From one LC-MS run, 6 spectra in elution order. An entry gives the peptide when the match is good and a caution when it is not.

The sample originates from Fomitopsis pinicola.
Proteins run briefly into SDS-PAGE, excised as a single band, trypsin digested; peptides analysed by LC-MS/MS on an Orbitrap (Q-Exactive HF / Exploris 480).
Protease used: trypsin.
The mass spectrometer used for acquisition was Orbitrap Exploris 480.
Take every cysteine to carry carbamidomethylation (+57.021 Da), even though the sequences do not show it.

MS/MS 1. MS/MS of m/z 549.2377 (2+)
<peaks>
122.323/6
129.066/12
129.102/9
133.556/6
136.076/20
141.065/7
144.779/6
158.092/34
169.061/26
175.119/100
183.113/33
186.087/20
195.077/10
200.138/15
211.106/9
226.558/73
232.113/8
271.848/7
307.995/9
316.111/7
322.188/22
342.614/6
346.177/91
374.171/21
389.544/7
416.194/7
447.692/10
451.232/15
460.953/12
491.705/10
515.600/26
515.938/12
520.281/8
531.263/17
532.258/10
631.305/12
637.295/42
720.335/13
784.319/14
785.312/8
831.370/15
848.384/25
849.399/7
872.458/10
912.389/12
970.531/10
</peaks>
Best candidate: GQQM[Oxidation]GEEFR (confidence 99%)
Mass error: +0.1 ppm
Stretches of unproven order: G1-Q2, Q3-M4, G5-E6
Matched peaks: {"158.092": "a2", "169.061": "b2-17", "175.119": "y1", "186.087": "b2", "322.188": "y2", "447.692": "y7-18^2", "451.232": "y3", "637.295": "y5", "720.335": "y6-64", "912.389": "y7"}

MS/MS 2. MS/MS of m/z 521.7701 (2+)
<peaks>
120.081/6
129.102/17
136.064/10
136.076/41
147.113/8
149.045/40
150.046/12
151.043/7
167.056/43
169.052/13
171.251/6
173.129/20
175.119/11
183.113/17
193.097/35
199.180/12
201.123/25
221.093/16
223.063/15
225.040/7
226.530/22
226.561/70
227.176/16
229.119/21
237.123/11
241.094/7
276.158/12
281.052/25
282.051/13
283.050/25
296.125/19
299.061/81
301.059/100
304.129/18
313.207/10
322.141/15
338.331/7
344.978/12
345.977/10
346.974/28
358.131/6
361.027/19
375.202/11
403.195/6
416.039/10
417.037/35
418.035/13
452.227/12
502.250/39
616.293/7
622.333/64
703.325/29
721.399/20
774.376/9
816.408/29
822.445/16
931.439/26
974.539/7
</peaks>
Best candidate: GYTVVAYNR (confidence 99%)
Mass error: +1.2 ppm
Stretches of unproven order: G1-Y2, V5-A6, Y7-N8
Matched peaks: {"136.076": "imm(Y)", "175.119": "y1", "193.097": "a2", "221.093": "b2", "304.129": "b3-18", "322.141": "b3", "403.195": "b4-18", "452.227": "y3", "622.333": "y5", "721.399": "y6", "822.445": "y7"}

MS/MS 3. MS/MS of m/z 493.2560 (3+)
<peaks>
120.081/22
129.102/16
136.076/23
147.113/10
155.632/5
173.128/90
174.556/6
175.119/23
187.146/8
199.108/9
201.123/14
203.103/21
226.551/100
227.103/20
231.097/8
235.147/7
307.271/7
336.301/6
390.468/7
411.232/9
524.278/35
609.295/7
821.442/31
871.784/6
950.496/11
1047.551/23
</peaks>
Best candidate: SLTEPEFEELKR (confidence 90%)
Mass error: +0.1 ppm
Stretches of unproven order: S1-L2, T3-E4, F7-K11
Matched peaks: {"120.081": "imm(F)", "173.128": "a2", "175.119": "y1", "199.108": "int(EP-28)", "201.123": "b2", "203.103": "int(TE-28)", "227.103": "int(EP)", "231.097": "int(TE)", "411.232": "y6^2", "524.278": "y8^2", "950.496": "y7", "1047.551": "y8"}

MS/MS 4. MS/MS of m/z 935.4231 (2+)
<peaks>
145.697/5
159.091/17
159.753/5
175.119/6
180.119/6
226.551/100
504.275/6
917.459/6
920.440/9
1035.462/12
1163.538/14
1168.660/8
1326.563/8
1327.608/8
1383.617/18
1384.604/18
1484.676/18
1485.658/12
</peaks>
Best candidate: AAGWTGYQDTWESLER (confidence 90%)
Mass error: -0.7 ppm
Stretches of unproven order: A1-W4, G6-Y7, T10-E12, S13-E15
Matched peaks: {"159.091": "imm(W)", "175.119": "y1", "504.275": "y4", "920.440": "y7", "1035.462": "y8", "1163.538": "y9", "1383.617": "y11", "1484.676": "y12"}

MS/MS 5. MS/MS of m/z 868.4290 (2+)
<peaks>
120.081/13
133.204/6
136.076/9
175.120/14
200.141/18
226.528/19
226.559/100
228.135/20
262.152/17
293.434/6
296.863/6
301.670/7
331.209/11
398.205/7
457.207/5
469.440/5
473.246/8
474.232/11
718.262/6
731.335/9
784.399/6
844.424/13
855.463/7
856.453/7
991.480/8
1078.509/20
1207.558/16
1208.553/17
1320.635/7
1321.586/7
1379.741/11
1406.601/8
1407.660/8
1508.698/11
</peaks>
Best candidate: NLTSIESFIEQPDSR (confidence 99%)
Mass error: +0.6 ppm
Stretches of unproven order: N1-L2, E10-Q11, P12-D13
Matched peaks: {"120.081": "imm(F)", "175.120": "y1", "200.141": "a2", "228.135": "b2", "262.152": "y2", "398.205": "b4-18", "457.207": "y4-17", "474.232": "y4", "731.335": "y6", "844.424": "y7", "991.480": "y8", "1078.509": "y9", "1207.558": "y10", "1208.553": "y10 M+1", "1320.635": "y11", "1407.660": "y12", "1508.698": "y13"}

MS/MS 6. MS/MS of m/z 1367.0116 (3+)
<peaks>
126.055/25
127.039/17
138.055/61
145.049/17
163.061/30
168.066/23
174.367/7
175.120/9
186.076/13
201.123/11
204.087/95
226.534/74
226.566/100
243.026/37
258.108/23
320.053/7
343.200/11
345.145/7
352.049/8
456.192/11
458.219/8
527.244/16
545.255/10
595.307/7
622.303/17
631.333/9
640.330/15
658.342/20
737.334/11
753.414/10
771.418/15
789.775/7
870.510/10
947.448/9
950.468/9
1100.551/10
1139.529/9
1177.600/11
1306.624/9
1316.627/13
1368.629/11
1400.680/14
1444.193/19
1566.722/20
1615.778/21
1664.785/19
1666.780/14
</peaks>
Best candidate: AADISSLIVVEDSGISYSQNGVTKPFEDILVDNGM[Oxidation]TAAR (confidence 60%)
Matched peaks: {"175.120": "y1", "258.108": "b3", "458.219": "b5", "527.244": "b6-18", "545.255": "b6", "622.303": "y6", "640.330": "b7-18", "658.342": "b7", "753.414": "b8-18", "771.418": "b8", "870.510": "b9", "1306.624": "y24-17^2", "1664.785": "y15"}